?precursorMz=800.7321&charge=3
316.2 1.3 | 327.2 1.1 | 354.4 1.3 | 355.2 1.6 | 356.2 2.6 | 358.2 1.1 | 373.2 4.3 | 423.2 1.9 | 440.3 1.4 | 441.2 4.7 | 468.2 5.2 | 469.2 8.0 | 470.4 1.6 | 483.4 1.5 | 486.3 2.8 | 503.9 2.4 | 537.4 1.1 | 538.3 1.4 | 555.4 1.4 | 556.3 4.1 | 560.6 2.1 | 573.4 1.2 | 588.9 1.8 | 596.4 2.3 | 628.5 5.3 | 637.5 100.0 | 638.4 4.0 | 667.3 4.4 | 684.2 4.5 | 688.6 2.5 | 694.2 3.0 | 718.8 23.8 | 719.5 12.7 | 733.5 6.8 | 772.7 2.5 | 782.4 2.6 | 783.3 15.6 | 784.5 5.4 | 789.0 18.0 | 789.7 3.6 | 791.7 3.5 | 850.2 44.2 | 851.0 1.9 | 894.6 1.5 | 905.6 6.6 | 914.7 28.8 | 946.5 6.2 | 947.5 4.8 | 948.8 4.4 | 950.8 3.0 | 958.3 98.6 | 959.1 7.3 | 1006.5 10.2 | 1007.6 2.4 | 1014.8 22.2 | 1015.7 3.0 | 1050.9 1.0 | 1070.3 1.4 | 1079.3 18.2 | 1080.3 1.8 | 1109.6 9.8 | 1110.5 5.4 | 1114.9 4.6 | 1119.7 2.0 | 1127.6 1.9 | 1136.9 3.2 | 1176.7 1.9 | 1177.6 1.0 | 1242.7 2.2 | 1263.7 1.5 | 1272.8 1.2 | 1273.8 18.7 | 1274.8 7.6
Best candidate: QDEISEVYYPGLTTAHLEQAK(+8)
Reliability: 99%
Mods: a heavy SILAC label on K21; Calculated mass: 2399.1736 Da; Precursor error: +0.4 ppm; Share of listed intensity explained: 76%; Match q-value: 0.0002; Source protein: cysteine-S-conjugate beta-lyase (NWMN_0350, A0A0H3K6W7); Position in protein: 267-287; Protein's organism: Staphylococcus aureus; Precursor neutral mass: 2399.174 Da; Order taken from the database: D2-E3, V7-Y8, P10-G11, T14-A15, L17-K21
Labelled peaks:
- b3-NH3, 356.2
- b3, 373.2
- b4-H2O, 468.2
- b4-NH3, 469.2
- b4-NH3 M+1, 470.4
- b4, 486.3
- y9^2+, 503.9
- b5-NH3, 556.3
- y10^2+, 560.6
- y5, 596.4
- y12^2+, 637.5
- y13^2+, 718.8
- y6, 733.5
- b7-H2O, 783.3
- y15^2+, 850.2
- y8, 905.6
- y16^2+, 914.7
- b8-H2O, 946.5
- y17^2+, 958.3
- y9, 1006.5
- y9 M+1, 1007.6
- y18^2+, 1014.8
- y19^2+ or b19-H2O^2+, 1079.3
- b9-H2O, 1109.6
- y20^2+, 1136.9
- y12, 1273.8
- y12 M+1, 1274.8

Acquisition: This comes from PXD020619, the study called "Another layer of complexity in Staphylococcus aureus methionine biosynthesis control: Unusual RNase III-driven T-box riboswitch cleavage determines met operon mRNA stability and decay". Organism: Staphylococcus aureus subsp. aureus str. Newman. Proteolysis was carried out with trypsin. MS2 resolution: low (0.5 m/z tolerance).